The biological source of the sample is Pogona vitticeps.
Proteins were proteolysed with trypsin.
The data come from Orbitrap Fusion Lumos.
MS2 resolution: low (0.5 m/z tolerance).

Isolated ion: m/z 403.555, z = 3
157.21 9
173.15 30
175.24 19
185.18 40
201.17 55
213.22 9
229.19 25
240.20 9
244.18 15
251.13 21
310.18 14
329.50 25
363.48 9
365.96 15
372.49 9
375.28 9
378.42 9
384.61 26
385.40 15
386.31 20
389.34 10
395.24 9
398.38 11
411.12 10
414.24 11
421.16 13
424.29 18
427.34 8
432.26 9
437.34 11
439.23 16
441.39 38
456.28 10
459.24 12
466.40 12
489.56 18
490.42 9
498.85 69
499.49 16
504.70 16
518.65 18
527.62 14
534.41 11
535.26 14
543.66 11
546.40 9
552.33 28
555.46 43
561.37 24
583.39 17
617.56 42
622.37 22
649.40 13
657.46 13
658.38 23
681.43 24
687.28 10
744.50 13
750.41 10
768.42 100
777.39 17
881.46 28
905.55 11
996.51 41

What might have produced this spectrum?
VIDLSEKNYK, 99%

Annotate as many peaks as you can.
a2 = 185.18 | b2 = 213.22 | y2 = 310.18 | b6++ = 329.50 | y3 = 424.29 | y7++ or b4 = 441.39 | y8++ = 498.85 | y4 = 552.33 | y9++ = 555.46 | b6 = 657.46 | y5 = 681.43 | y6 = 768.42 | y7 = 881.46 | y8 = 996.51

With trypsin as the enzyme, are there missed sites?
1 found, after K7.

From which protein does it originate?
Calsequestrin (LOC110091118, A0A6J0VJ48), residues 34 to 43.

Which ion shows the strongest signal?
That's y6 at m/z 768.42, in other words the last 6 residues (SEKNYK), charge 1+.